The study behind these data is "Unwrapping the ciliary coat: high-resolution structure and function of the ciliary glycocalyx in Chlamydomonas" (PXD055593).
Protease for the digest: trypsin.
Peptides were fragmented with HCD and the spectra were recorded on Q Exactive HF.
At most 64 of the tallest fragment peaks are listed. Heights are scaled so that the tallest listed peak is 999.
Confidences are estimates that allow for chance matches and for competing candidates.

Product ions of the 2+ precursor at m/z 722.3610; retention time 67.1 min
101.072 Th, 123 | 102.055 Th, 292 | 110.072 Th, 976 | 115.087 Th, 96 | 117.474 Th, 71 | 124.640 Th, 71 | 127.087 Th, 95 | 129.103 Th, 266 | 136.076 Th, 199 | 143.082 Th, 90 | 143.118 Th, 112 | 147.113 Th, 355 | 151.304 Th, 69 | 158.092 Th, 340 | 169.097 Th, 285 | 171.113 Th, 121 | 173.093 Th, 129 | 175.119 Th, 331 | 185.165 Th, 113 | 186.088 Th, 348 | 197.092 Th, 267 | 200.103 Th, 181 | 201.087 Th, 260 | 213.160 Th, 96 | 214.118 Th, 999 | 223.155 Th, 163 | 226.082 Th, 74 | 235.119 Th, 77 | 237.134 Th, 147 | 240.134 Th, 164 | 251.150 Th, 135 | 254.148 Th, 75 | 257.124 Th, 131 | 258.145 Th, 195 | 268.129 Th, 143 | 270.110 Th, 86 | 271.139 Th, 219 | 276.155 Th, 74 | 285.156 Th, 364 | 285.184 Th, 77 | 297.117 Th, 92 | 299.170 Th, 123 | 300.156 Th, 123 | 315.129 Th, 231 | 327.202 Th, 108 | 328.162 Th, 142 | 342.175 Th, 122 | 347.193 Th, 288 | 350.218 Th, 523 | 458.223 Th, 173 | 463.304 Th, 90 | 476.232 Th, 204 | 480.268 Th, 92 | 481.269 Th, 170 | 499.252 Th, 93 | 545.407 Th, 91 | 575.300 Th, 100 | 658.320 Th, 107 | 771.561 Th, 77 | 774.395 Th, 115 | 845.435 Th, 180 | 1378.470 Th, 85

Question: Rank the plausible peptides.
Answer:
1. VNAENAAAQVEAEK (confident)

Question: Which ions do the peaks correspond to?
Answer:
mz,ion
214.118,b2
285.156,b3
147.113,y1
102.055,imm E
347.193,y3
197.092,b2-NH3
129.103,y1-H2O
315.129,internal-NAE
271.139,internal-AAQ
476.232,y4
258.145,y2-H2O
845.435,y8
458.223,y4-H2O
268.129,b3-NH3
328.162,internal-NAAA
257.124,internal-NAA
299.170,internal-AQV
101.072,imm Q
300.156,internal-VEA
342.175,internal-AAAQ
774.395,y7
575.300,y5
297.117,internal-NAE-H2O
276.155,y2

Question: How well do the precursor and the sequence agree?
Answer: The error is +5.1 ppm relative to the theoretical m/z of 722.3573.

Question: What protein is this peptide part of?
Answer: Dynein alpha chain, flagellar outer arm (ODA11, Q39610), residues 3010 to 3023 (shared; other genes: 1).

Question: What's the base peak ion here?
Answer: Peak at m/z 214.118, assigned b2: the first 2 residues (VN), charge 1+.